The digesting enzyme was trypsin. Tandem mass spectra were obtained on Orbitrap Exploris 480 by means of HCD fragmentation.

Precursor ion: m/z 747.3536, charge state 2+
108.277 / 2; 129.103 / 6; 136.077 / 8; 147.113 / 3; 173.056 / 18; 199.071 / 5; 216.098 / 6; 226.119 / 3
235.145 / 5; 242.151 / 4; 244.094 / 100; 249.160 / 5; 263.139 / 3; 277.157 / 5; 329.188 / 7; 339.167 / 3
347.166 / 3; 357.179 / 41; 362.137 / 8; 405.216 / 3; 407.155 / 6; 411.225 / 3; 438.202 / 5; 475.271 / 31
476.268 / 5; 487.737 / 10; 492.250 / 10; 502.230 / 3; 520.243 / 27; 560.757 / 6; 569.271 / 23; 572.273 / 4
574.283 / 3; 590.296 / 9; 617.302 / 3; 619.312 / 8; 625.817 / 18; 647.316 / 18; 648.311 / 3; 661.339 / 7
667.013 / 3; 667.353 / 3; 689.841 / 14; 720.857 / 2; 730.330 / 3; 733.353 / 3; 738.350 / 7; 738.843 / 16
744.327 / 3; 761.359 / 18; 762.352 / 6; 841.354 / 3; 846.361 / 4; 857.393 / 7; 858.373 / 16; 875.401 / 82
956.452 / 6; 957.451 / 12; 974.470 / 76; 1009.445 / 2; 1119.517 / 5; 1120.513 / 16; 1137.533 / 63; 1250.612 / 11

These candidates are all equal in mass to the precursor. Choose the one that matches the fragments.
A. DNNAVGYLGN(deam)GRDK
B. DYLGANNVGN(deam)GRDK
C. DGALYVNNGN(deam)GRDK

Answer: C, DGALYVNNGN(deam)GRDK. Totals of matched b and y ions: 5 for A, 8 for B and 21 for C.

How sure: very strong, 98%
Annotated peaks: 129.103: y1-H2O | 136.077: immonium Y | 147.113: y1 | 173.056: b2 | 216.098: a3 | 235.145: internal-YV-CO | 242.151: internal-GAL | 244.094: b3 | 249.160: internal-LY-CO | 263.139: internal-YV | 277.157: internal-LY | 339.167: b4-H2O | 357.179: b4 | 405.216: internal-GALY | 438.202: y8^2 | 475.271: y4 | 487.737: y9^2 | 492.250: a5 | 502.230: b5-H2O | 520.243: b5 | 560.757: y10-NH3^2 | 569.271: y10^2 | 572.273: y5-H2O | 590.296: y5 | 617.302: y11-NH3^2 | 619.312: b6 | 625.817: y11^2 | 647.316: y6 | 661.339: y12^2 | 689.841: y13^2 | 733.353: b7 | 738.350: precursor-H2O^2 | 738.843: precursor-NH3^2 | 744.327: y7-NH3 | 761.359: y7 | 857.393: y8-H2O | 858.373: y8-NH3 | 875.401: y8 | 956.452: y9-H2O | 957.451: y9-NH3 | 974.470: y9 | 1119.517: y10-H2O | 1120.513: y10-NH3 | 1137.533: y10 | 1250.612: y11